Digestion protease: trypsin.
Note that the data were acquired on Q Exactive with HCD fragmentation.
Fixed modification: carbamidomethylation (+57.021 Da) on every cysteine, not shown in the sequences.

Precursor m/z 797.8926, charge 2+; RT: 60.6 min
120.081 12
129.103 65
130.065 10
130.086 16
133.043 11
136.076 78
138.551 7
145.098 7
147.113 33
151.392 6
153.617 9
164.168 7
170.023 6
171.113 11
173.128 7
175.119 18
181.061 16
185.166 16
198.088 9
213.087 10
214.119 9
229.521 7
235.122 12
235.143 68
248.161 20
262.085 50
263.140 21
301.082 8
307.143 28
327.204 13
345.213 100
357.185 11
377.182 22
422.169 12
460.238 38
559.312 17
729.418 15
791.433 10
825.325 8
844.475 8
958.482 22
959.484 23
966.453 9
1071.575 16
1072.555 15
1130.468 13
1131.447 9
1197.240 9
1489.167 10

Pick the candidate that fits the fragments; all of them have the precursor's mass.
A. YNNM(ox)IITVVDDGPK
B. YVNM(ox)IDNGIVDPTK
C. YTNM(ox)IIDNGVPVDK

YVNM(ox)IDNGIVDPTK, option B. Number of matched b and y ions: 1 for A, 10 for B and 1 for C.

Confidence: 99%
Peak identities: 129.103 y1-H2O, 130.086 y1-NH3, 136.076 immonium Y, 147.113 y1, 171.113 internal GI, 213.087 internal DP, 214.119 internal VN, 235.143 a2, 248.161 y2, 262.085 internal NM(ox), 263.140 b2, 327.204 y3-H2O, 345.213 y3, 377.182 b3, 460.238 y4, 559.312 y5, 729.418 y7, 958.482 y9, 959.484 y9 iso1, 1071.575 y10